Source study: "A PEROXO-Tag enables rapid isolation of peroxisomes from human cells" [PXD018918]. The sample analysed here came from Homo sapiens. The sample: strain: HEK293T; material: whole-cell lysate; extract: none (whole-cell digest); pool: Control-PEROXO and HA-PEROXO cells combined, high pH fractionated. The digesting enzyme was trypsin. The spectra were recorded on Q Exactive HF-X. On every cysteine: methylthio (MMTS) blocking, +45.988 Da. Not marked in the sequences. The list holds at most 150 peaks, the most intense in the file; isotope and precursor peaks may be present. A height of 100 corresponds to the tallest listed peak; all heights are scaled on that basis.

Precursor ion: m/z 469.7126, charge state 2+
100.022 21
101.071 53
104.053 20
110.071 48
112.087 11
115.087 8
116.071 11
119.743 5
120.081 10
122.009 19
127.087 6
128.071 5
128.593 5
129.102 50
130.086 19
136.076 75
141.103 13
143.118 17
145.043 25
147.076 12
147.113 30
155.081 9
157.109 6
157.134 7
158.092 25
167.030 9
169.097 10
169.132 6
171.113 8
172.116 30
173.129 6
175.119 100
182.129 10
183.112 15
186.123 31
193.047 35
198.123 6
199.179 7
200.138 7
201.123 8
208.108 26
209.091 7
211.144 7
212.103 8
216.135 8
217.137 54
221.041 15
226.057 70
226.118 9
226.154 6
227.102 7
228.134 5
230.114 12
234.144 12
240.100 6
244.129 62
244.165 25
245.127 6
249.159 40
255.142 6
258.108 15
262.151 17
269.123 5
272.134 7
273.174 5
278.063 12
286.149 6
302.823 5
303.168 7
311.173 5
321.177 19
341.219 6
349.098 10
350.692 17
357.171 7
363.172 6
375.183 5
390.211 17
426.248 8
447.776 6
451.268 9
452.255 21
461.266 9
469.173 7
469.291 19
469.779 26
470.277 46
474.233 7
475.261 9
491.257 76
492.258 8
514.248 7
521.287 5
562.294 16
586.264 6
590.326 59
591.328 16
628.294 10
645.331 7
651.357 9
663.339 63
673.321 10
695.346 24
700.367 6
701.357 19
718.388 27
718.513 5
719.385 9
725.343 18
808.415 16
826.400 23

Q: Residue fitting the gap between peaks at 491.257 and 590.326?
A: With a residue mass of 99.068, valine (V) matches the gap of 99.069.

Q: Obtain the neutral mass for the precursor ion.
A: 937.411 Da, where the mass equals 2 times (m/z − 1.00728).

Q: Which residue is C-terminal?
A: The residue is arginine (R).

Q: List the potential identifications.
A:
1. ACQVTQSR: near certain

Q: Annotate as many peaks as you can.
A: 101.07: immonium Q, 112.09: immonium R-NH3, 157.11: y1-H2O, 158.09: y1-NH3, 175.12: y1, 193.05: a2, 221.04: b2, 245.13: y2-NH3, 262.15: y2, 349.10: b3, 350.69: y6-H2O++, 390.21: y3, 474.23: y4-NH3, 491.26: y4, 492.26: y4 13C, 590.33: y5, 591.33: y5 13C, 700.37: y6-H2O, 701.36: y6-NH3, 718.39: y6, 719.39: y6 13C